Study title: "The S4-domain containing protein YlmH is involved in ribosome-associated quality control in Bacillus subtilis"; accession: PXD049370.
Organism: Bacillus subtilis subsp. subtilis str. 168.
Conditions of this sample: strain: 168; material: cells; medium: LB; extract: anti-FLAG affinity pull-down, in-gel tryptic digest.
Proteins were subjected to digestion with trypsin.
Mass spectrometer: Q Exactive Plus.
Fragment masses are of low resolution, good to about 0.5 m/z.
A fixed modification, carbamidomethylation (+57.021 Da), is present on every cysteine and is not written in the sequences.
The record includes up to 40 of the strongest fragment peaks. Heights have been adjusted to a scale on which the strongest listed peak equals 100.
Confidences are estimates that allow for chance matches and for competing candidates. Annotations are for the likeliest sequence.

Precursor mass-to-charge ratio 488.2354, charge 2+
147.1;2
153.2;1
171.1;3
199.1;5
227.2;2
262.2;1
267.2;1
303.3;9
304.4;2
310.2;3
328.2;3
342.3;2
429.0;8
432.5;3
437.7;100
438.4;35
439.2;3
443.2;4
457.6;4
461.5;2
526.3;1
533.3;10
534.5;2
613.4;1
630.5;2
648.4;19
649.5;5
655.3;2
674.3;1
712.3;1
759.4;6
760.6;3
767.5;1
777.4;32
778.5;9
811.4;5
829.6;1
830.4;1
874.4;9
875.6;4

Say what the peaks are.
* 147.1 = y1
* 171.1 = a2
* 199.1 = b2
* 303.3 = y3
* 310.2 = b3-H2O
* 328.2 = b3
* 429.0 = y8-H2O++
* 437.7 = y8++
* 443.2 = b4
* 526.3 = b5-H2O
* 533.3 = y5
* 534.5 = y5 isotope
* 648.4 = y6
* 649.5 = y6 isotope
* 712.3 = b7-H2O
* 759.4 = y7-H2O
* 760.6 = y7-H2O isotope
* 777.4 = y7
* 778.5 = y7 isotope
* 811.4 = b8-H2O
* 874.4 = y8
* 875.6 = y8 isotope

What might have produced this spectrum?
TPEDTEGVK
Est. probability: 0.99